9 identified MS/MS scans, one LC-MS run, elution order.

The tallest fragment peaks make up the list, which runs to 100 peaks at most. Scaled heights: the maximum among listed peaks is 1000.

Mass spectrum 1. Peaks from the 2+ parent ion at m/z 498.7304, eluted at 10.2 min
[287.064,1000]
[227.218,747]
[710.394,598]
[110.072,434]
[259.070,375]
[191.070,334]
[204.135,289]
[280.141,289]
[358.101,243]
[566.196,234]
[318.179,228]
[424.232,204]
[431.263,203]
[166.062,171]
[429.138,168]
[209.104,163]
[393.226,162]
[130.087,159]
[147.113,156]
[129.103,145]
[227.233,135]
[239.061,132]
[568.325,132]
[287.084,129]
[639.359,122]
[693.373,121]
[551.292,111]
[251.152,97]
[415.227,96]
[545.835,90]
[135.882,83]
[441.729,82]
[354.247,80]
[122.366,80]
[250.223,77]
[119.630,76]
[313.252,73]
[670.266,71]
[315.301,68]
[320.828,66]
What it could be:
1) C[+45.9877]HAAHLNGK - probable, 90%
Measured neutral mass: 995.446 Da
Peak labels:
287.06 → b2
710.39 → y7
110.07 → imm(H)
259.07 → a2
204.14 → y2
280.14 → internal HAA
358.10 → b3
566.20 → b5
318.18 → y3
424.23 → y8++
431.26 → y4
429.14 → b4
209.10 → internal HA
393.23 → internal AAHL
130.09 → y1-NH3
147.11 → y1
129.10 → y1-H2O
568.33 → y5
639.36 → y6
693.37 → y7-NH3
551.29 → y5-NH3
251.15 → internal HL

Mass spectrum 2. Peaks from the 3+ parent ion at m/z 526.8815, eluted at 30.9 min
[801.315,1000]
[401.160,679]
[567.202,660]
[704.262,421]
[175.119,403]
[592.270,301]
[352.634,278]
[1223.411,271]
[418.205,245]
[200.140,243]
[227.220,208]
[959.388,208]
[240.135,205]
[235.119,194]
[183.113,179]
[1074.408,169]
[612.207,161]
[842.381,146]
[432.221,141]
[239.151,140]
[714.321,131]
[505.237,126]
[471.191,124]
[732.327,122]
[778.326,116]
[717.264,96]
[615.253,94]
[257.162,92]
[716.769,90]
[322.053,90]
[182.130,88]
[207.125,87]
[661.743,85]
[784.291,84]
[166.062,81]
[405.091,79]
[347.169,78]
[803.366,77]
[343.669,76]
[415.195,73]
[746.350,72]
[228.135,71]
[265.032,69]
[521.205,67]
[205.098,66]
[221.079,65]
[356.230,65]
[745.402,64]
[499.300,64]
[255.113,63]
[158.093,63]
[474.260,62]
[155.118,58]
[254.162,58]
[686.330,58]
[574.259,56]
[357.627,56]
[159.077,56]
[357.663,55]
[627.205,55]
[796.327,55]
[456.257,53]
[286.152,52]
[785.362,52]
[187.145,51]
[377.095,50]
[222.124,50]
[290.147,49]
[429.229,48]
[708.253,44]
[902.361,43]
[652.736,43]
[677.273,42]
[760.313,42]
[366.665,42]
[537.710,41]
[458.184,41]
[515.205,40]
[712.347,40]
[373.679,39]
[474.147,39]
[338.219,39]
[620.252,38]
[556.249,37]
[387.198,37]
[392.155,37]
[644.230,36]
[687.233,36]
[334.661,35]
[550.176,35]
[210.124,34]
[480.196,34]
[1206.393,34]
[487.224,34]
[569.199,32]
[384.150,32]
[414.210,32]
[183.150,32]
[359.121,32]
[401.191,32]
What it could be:
1) KQVC[+45.9877]DGTPHC[+45.9877]QDR - probable, 90%
Measured neutral mass: 1577.623 Da
Peak labels:
801.32 → y6
401.16 → y6++
567.20 → y4
704.26 → y5
175.12 → y1
352.63 → y5++
1223.41 → y10
418.21 → y3
200.14 → internal QV-CO
959.39 → y8
240.14 → b2-NH3
235.12 → internal PH
1074.41 → y9
612.21 → y10++
239.15 → b2-H2O
471.19 → y8-H2O++
778.33 → b7
717.26 → y12-NH3++
257.16 → b2
716.77 → y12-H2O++
322.05 → internal C[+45.9877]DG
207.13 → internal PH-CO
661.74 → y11++
784.29 → y6-NH3
228.14 → internal QV
265.03 → internal C[+45.9877]D
521.21 → precursor-NH3+++
356.23 → b3
158.09 → y1-NH3
159.08 → internal GT
627.21 → internal PHC[+45.9877]QD
290.15 → y2
902.36 → y7
652.74 → y11-H2O++
677.27 → b6
760.31 → b7-H2O
537.71 → y9++
338.22 → b3-H2O
620.25 → b5
392.16 → y6-H2O++
687.23 → y5-NH3
550.18 → y4-NH3
480.20 → y8++
1206.39 → y10-NH3

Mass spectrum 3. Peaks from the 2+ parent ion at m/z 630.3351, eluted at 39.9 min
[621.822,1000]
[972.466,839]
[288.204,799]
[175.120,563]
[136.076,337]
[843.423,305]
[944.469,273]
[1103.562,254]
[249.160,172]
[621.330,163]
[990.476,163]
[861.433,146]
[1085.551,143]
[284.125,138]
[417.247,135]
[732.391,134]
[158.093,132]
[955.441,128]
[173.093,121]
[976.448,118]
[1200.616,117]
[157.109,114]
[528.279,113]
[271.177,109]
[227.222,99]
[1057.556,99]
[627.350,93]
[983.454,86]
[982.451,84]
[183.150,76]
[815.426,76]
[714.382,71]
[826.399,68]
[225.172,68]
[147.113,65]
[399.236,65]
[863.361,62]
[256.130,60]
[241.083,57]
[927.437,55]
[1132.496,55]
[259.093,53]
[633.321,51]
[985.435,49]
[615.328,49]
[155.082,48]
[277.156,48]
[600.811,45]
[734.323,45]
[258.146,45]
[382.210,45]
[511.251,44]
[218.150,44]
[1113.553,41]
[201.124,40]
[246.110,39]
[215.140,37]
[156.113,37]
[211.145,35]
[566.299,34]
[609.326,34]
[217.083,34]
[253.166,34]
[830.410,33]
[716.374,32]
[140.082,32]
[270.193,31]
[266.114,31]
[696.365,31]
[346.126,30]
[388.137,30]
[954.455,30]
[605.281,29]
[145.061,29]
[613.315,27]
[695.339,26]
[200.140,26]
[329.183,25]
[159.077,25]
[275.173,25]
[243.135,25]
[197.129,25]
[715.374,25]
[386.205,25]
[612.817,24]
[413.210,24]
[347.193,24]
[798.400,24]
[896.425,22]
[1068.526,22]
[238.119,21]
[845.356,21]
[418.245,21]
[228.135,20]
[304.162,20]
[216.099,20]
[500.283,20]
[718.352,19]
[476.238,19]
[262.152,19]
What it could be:
1) RLEEVSEELR - secure, 99%
Precursor mass error: +3.1 ppm
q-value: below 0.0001
Measured neutral mass: 1258.656 Da
Stretches of unproven order: none
Peak labels:
621.82 → precursor-NH3++
972.47 → b8
288.20 → y2
175.12 → y1
843.42 → b7
944.47 → a8
1103.56 → y9
621.33 → precursor-H2O++
990.48 → y8
861.43 → y7
1085.55 → b9
417.25 → y3
732.39 → y6
158.09 → y1-NH3
955.44 → b8-NH3
157.11 → y1-H2O
528.28 → b4
271.18 → y2-NH3
1057.56 → a9
627.35 → b5
815.43 → a7
714.38 → b6
826.40 → b7-NH3
399.24 → b3
241.08 → internal EE-H2O
259.09 → internal EE
633.32 → y5
382.21 → b3-NH3
511.25 → b4-NH3
215.14 → internal LE-CO
217.08 → internal SE
253.17 → b2-NH3
270.19 → b2
696.37 → b6-H2O
346.13 → internal SEE
954.46 → b8-H2O
243.14 → internal LE
413.21 → b7-H2O++
1068.53 → b9-NH3
500.28 → a4

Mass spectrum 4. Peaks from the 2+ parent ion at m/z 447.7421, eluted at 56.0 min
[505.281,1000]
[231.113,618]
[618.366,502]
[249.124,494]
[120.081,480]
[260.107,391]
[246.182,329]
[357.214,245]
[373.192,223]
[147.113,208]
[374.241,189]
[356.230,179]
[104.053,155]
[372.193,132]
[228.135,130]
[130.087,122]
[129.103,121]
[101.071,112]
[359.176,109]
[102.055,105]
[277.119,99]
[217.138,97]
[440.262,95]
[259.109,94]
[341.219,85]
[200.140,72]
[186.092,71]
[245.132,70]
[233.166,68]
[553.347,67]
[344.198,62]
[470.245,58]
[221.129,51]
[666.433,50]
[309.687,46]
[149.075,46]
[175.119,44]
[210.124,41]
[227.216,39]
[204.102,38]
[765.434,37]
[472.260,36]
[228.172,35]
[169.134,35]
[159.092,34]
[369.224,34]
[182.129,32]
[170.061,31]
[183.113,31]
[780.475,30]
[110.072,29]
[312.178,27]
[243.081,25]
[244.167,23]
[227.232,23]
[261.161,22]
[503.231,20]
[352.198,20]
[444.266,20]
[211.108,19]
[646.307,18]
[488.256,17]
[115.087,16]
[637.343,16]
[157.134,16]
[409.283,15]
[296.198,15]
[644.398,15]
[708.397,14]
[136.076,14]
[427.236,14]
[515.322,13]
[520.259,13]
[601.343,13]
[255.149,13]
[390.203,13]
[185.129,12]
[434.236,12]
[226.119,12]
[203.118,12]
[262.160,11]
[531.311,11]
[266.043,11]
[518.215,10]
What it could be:
1) EFIMQVK - secure, 99%
Precursor mass error: +1.8 ppm
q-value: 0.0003
Measured neutral mass: 893.470 Da
Stretches of unproven order: none
Peak labels:
505.28 → y4
618.37 → y5
249.12 → a2
120.08 → imm(F)
260.11 → internal MQ
246.18 → y2
357.21 → y3-NH3
373.19 → internal IMQ
147.11 → y1
374.24 → y3
356.23 → y3-H2O
104.05 → imm(M)
372.19 → b3-H2O
228.14 → internal QV
130.09 → y1-NH3
129.10 → y1-H2O
101.07 → imm(Q)
359.18 → internal MQV
102.06 → a1
277.12 → b2
217.14 → internal IM-CO
259.11 → b2-H2O
200.14 → internal QV-CO
245.13 → internal IM
233.17 → internal FI-CO
309.69 → y5++
765.43 → y6
472.26 → internal IMQV
228.17 → y2-H2O
261.16 → internal FI
503.23 → b4-H2O
488.26 → y4-NH3
520.26 → internal FIMQ
601.34 → y5-NH3
390.20 → b3

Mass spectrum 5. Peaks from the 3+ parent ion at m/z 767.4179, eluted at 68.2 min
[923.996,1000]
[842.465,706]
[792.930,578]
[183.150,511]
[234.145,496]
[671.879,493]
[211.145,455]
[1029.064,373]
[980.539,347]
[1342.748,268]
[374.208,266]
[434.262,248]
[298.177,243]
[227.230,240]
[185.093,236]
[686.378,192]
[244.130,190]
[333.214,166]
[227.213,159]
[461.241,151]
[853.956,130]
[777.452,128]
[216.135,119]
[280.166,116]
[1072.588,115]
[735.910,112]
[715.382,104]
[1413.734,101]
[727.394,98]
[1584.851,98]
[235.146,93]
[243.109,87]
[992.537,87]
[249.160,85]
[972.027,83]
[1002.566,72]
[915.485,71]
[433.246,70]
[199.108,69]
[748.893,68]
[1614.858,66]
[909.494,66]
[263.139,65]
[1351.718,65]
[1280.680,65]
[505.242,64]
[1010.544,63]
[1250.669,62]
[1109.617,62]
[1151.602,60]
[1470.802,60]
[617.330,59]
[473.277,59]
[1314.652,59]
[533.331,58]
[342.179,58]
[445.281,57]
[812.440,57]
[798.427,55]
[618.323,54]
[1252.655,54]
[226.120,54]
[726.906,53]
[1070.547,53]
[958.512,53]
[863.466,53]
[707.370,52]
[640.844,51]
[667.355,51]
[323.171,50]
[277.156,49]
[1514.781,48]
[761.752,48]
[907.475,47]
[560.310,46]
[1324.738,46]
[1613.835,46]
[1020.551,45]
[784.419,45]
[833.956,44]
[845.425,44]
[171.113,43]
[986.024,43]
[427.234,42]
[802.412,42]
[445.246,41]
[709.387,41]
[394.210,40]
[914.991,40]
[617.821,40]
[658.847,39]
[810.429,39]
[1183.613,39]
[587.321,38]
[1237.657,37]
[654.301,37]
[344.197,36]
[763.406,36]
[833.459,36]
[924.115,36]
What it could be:
1) GVSPLYVNQPSRPQPFVTVSK - secure, 99%
Precursor mass error: -0.3 ppm
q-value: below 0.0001
Measured neutral mass: 2299.232 Da
Stretches of unproven order: G1-V2, P10-R12, P13-Q14, P15-F16, S20-K21
Peak labels:
924.00 → y16++
842.47 → y15++
792.93 → y14++
183.15 → internal PL-CO
234.15 → y2
671.88 → y12++
211.15 → internal PL
1029.06 → y18++
980.54 → y17++
1342.75 → y12
374.21 → internal PLY
434.26 → y4
298.18 → internal SPL
185.09 → internal SP
686.38 → y18+++
244.13 → b3
333.21 → y3
461.24 → internal SPLY
777.45 → y7
216.14 → a3
280.17 → internal SPL-H2O
1072.59 → y19++
735.91 → y13++
715.38 → internal PLYVNQ
727.39 → y13-NH3++
1584.85 → y14
235.15 → internal YV-CO
243.11 → internal NQ
249.16 → internal LY-CO
972.03 → y17-NH3++
1002.57 → y9
915.49 → y16-NH3++
263.14 → internal YV
1280.68 → b12-H2O
505.24 → internal YVNQ
1470.80 → y13
617.33 → b6
473.28 → internal PLYV
533.33 → y5
342.18 → internal VNQ
226.12 → b3-H2O
726.91 → y13-H2O++
640.84 → b12-H2O++
323.17 → b4-H2O
277.16 → internal LY
1324.74 → y12-H2O
1020.55 → y18-NH3++
784.42 → y14-NH3++
833.96 → y15-NH3++
802.41 → b15-NH3++
445.25 → internal PFVT
914.99 → y16-H2O++
587.32 → internal PLYVN
344.20 → internal PFV
833.46 → y15-H2O++

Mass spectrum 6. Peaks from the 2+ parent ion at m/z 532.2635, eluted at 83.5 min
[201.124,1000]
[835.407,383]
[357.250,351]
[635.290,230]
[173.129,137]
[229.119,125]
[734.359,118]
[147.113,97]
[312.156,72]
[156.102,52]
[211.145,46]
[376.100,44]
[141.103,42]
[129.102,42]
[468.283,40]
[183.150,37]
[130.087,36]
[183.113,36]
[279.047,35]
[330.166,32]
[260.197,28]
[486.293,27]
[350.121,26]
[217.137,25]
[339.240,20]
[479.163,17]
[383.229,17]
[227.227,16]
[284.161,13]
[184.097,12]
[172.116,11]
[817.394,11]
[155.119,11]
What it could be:
1) DITVC[+45.9877]EPLK - probable, 90%
Measured neutral mass: 1062.512 Da
Peak labels:
201.12 → a2
835.41 → y7
357.25 → y3
635.29 → y5
229.12 → b2
734.36 → y6
147.11 → y1
312.16 → b3-H2O
211.15 → internal PL
376.10 → internal C[+45.9877]EP
129.10 → y1-H2O
468.28 → y4-H2O
183.15 → internal PL-CO
130.09 → y1-NH3
279.05 → internal C[+45.9877]E
330.17 → b3
260.20 → y2
486.29 → y4
350.12 → internal TVC[+45.9877]
339.24 → y3-H2O
479.16 → internal TVC[+45.9877]E
817.39 → y7-H2O

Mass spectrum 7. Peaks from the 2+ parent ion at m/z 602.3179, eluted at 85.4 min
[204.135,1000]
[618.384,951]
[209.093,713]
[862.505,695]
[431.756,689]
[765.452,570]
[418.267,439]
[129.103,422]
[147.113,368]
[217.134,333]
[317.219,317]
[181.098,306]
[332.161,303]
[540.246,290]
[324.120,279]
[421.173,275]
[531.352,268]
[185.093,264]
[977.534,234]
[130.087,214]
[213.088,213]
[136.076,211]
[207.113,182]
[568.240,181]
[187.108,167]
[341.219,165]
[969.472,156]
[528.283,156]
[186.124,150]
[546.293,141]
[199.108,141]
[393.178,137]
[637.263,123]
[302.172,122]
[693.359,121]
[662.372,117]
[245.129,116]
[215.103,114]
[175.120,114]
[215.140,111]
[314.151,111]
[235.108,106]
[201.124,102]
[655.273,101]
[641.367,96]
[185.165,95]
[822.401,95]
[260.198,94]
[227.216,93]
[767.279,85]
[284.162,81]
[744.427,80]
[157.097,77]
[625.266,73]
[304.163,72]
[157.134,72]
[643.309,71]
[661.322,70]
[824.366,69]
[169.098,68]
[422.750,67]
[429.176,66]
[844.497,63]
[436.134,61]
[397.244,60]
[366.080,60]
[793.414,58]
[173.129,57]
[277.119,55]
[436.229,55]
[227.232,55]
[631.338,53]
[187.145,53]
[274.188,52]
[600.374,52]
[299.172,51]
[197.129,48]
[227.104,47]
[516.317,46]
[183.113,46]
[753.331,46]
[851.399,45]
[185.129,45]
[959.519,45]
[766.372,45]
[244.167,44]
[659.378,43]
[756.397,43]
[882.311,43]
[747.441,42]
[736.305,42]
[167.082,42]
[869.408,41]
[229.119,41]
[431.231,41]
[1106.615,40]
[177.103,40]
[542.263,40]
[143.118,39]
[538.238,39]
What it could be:
1) EPDPFSLTIGK - secure, 99%
Precursor mass error: +2.4 ppm
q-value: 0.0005
Measured neutral mass: 1202.621 Da
Stretches of unproven order: E1-P2
Peak labels:
204.14 → y2
618.38 → y6
209.09 → b2-H2O
862.51 → y8
431.76 → y8++
765.45 → y7
418.27 → y4
129.10 → y1-H2O
147.11 → y1
217.13 → internal PF-CO
317.22 → y3
332.16 → internal PFS
324.12 → b3-H2O
421.17 → b4-H2O
531.35 → y5
185.09 → internal PD-CO
977.53 → y9
130.09 → y1-NH3
213.09 → internal PD
207.11 → internal FS-CO
568.24 → b5-H2O
187.11 → y2-NH3
186.12 → y2-H2O
546.29 → internal PFSLT
199.11 → a2
302.17 → internal SLT
245.13 → internal PF
215.14 → internal LT
314.15 → internal PFS-H2O
235.11 → internal FS
201.12 → internal SL
655.27 → b6-H2O
284.16 → internal SLT-H2O
422.75 → y8-H2O++
844.50 → y8-H2O
173.13 → internal SL-CO
187.15 → internal LT-CO
600.37 → y6-H2O
197.13 → internal LT-H2O
227.10 → b2
183.11 → internal SL-H2O
959.52 → y9-H2O
659.38 → internal PFSLTI
747.44 → y7-H2O
869.41 → b8-H2O

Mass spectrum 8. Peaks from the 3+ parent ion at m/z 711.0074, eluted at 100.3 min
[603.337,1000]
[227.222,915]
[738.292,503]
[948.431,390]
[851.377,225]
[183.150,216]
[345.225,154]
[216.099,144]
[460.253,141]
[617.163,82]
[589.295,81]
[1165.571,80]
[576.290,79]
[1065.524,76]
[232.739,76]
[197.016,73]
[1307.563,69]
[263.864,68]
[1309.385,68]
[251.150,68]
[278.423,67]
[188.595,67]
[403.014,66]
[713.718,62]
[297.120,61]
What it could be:
1) TNMLLHLDGSTPIC[+45.9877]EDIGR - probable, 90%
Measured neutral mass: 2130.000 Da
Peak labels:
738.29 → y6
948.43 → y8
851.38 → y7
345.23 → y3
216.10 → b2
460.25 → y4
589.30 → y5
1165.57 → b11-H2O

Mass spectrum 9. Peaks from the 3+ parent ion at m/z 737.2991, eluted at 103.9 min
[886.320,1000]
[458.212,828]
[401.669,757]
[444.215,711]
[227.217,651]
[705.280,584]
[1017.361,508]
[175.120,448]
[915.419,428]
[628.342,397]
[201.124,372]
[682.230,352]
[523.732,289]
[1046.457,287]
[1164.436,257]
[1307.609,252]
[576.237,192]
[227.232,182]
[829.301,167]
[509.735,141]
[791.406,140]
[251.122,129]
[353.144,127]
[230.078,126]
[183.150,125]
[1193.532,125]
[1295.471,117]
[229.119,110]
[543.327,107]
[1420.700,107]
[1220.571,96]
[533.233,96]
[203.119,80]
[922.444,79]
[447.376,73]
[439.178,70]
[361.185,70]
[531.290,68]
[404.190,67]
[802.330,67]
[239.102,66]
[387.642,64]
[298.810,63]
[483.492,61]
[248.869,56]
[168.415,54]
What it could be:
1) [+42.0106]-MQHHEPLMFMGFC[+45.9877]ENDR - probable, 90%
Measured neutral mass: 2208.875 Da
Peak labels:
886.32 → y7
458.21 → b7++
401.67 → b6++
705.28 → b5
1017.36 → y8
175.12 → y1
915.42 → b7
682.23 → y5
523.73 → b8++
1046.46 → b8
1164.44 → y9
576.24 → b4
829.30 → y6
353.14 → b5++
230.08 → internal ND
1193.53 → b9
1295.47 → y10
533.23 → y4
439.18 → b3
404.19 → y3
802.33 → b6

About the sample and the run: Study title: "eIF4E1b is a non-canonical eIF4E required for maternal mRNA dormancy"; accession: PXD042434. organism=Danio rerio. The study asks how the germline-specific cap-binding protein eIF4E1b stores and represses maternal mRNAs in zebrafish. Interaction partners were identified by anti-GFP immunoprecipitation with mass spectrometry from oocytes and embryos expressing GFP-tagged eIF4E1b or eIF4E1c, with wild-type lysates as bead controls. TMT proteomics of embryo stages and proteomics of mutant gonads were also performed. The enzyme used for digestion was trypsin. Fragmentation method: HCD.